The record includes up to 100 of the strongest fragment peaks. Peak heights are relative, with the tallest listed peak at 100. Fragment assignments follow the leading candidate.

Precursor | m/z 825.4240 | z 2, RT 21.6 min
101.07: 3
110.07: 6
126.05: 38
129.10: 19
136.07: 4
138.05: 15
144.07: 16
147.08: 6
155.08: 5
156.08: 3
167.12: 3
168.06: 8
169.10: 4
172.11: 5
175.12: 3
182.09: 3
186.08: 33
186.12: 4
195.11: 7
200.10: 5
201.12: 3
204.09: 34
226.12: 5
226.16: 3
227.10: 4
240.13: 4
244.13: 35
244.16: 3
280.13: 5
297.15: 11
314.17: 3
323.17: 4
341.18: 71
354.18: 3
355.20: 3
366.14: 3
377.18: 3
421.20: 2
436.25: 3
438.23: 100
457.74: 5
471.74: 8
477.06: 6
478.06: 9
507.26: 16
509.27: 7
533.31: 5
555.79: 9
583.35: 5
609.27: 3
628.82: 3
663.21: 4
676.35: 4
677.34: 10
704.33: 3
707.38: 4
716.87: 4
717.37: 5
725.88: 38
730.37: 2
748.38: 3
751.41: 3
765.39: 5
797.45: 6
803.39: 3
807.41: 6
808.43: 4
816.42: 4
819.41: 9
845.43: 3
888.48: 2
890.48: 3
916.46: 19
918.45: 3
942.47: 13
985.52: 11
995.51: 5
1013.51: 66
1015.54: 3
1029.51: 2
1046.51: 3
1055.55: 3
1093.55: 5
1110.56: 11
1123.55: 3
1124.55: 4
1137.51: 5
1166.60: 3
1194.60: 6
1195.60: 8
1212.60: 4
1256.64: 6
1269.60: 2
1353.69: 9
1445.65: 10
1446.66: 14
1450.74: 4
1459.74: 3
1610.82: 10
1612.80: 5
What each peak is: y1 +Q 147.08, y2 +P 244.13, y3 +P 341.18, y4 +P 438.23, y5 +A 509.27, y9 918.45, y10 +Q 1046.51, y12 +PL 1256.64, y12²⁺ 628.82, y13 +P 1353.69, y13²⁺ 677.34, y14 +P 1450.74, y14²⁺ 725.88, b2 +QA 200.10, b3 +P 297.15, b12 1212.60, y2-H2O 226.12, y2-NH3 227.10, y3-H2O 323.17, y4-NH3 421.20, y14-H2O²⁺ 716.87, y14-NH3²⁺ 717.37, b2-H2O 182.09, b3-NH3 280.13, b4-NH3 377.18, b11-H2O 1123.55, b11-NH3 1124.55, b12-H2O 1194.60, b12-NH3 1195.60, a1 101.07, a2 172.11, parent-H2O²⁺ 816.42, int(PP-CO) 167.12, int(AP) 169.10, int(PP) 195.11, int(PPLQ) 436.25, int(PPPLQ) 533.31, imm(H) 110.07
Candidate: QAPPPLQSQGHAPPPQ
Match probability: 0.99
PTMs: none
Monoisotopic mass: 1648.8322 Da
Bond coverage: 10 of 15
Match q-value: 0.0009
Precursor neutral mass: 1648.833 Da
Residues the ladder does not order: Q1-A2, P5-L6, S8-H11

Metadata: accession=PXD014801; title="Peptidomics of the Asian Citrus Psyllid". Sample species: Diaphorina citri. Data were acquired on peptides that had not been treated with a protease. MS instrument: Orbitrap Fusion Lumos.